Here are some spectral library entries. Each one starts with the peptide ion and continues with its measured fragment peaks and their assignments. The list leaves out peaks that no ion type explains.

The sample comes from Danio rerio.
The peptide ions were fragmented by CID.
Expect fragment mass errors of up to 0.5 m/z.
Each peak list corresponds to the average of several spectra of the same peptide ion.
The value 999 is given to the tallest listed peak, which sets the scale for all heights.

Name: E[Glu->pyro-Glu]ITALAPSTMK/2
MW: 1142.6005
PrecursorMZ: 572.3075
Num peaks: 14
308.20 34 b3-H2O
326.20 34 b3
379.20 104 y3 or b4-H2O
397.20 260 b4
398.20 73 b4 iso1
510.40 755 b5
511.40 186 b5 iso1
581.40 452 b6
582.40 153 b6 iso1
634.40 999 y6
747.40 120 y7
748.40 53 y7 iso1
818.40 47 y8
819.40 11 y8 iso1
Conf.: very strong

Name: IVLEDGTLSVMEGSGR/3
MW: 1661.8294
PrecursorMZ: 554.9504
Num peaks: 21
232.00 163 y2
318.60 219 y6++
319.20 144 y3
376.20 790 y4
377.20 165 y4 iso1
455.40 101 b4
505.20 999 y5
509.80 53 y10-H2O++
514.20 90 b10++
547.40 125 y11++
627.40 102 b6
636.20 546 y6
637.20 138 y6 iso1
644.80 308 b12++
669.80 53 y13++
672.80 149 b13++
707.40 85 b14-H2O++
716.40 271 b14++
841.40 99 b8
1027.60 266 b10
1028.60 95 b10 iso1
Conf.: very strong

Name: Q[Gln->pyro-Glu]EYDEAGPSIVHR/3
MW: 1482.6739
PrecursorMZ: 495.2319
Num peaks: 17
241.00 159 b2
354.80 108 y6++
383.20 999 y7++
404.20 110 b3
411.20 53 y3
415.20 539 y11+++
418.80 991 y8++
474.20 194 y9-H2O++
483.20 395 y9++
489.20 298 parent-H2O+++
519.20 184 b4
520.20 72 b4 iso1
540.80 876 y10++
622.20 680 y11++
648.20 188 b5
719.20 149 b6
720.20 52 b6 iso1
Conf.: very strong